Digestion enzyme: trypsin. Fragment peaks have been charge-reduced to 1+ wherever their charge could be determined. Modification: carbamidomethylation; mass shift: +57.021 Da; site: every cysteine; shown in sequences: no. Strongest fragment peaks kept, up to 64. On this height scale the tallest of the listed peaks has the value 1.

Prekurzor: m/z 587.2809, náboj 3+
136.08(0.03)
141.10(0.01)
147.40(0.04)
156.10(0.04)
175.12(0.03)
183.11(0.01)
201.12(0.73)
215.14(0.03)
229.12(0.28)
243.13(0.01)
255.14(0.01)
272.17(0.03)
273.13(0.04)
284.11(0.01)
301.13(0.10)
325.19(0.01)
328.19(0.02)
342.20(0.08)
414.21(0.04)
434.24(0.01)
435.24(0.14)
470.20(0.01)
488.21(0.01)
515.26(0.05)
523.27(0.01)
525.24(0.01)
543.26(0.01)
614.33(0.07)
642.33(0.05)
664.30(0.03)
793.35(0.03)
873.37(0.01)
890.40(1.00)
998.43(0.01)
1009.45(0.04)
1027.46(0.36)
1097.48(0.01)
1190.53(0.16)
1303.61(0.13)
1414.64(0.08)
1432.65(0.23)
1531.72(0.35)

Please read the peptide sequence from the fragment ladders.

The precursor has m/z 587.2809 and charge 3+, which gives a neutral mass of 1758.821 Da.

y ions in order from the C-terminus, measured from water plus a proton (19.018):
y1 175.12: +156.10 = R
y2 272.17: +97.05 = P
y3 435.24: +163.07 = Y
y5 664.30: +229.06 = a gap, perhaps D + N
y6 793.35: +129.05 = E
y7 890.40: +97.05 = P
y8 1027.46: +137.06 = H
y9 1190.53: +163.07 = Y
y10 1303.61: +113.08 = L/I
y11 1432.65: +129.04 = E
y12 1531.72: +99.07 = V
From the last y ion to the intact peptide (MH+): 228.11 = a gap, perhaps D + L/I, or E + V, or M + P

We read the b series from the N-terminus, starting from a proton (1.007):
b2 229.12: +228.11 = a gap, perhaps D + L/I, or E + V, or M + P
b3 328.19: +99.07 = V

Putting the steps together: [228.11 Da]VELYHPE[229.06 Da]YPR. This is not a full sequence. Read L as L or I.

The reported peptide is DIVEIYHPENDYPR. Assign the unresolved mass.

Gap 228.11 -> DI (228.111)
Gap 229.06 -> ND (229.070)
The peptide's calculated mass is 1758.821 Da.

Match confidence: 0.99
Explained peaks:
| m/z | ion |
|---|---|
| 136.08 | immonium Y |
| 175.12 | y1 |
| 201.12 | a2 |
| 215.14 | int EI-CO |
| 229.12 | b2 |
| 243.13 | int EI |
| 255.14 | y2-NH3 |
| 272.17 | y2 |
| 273.13 | int YH-CO |
| 301.13 | int YH |
| 328.19 | b3 |
| 342.20 | int IVE |
| 414.21 | int IYH |
| 435.24 | y3 |
| 543.26 | int EIYH |
| 664.30 | y5 |
| 793.35 | y6 |
| 873.37 | y7-NH3 |
| 890.40 | y7 |
| 1009.45 | y8-H2O |
| 1027.46 | y8 |
| 1190.53 | y9 |
| 1303.61 | y10 |
| 1414.64 | y11-H2O |
| 1432.65 | y11 |
| 1531.72 | y12 |